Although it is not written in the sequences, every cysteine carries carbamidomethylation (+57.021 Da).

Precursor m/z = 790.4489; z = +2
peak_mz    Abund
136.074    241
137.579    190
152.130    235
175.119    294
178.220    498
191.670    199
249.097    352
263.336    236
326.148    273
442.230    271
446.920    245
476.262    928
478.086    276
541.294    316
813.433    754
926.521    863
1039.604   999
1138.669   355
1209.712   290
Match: AGIEAVLLSLHPGFR (prob. 99%)
PTMs: none; Monoisotopic mass: 1578.8882 Da; Explained intensity: 65%; Bond coverage: 7 of 14; From protein: GDP-D-glucose phosphorylase 1 (GDPGP1, Q6ZNW5); Organism: Homo sapiens; Residues whose order the peaks leave open: A1-E4, S9-H11, P12-F14
Interpreted peaks: y1+ = 175.119, b5+ = 442.230, y4+ = 476.262, b6+ = 541.294, y7+ = 813.433, y8+ = 926.521, y9+ = 1039.604, y10+ = 1138.669, y11+ = 1209.712

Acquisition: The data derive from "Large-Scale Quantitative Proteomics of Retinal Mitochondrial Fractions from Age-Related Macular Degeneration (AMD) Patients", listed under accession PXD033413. Source organism: Homo sapiens. Enzyme used for proteolysis: trypsin. The instrument used was Orbitrap Fusion Lumos.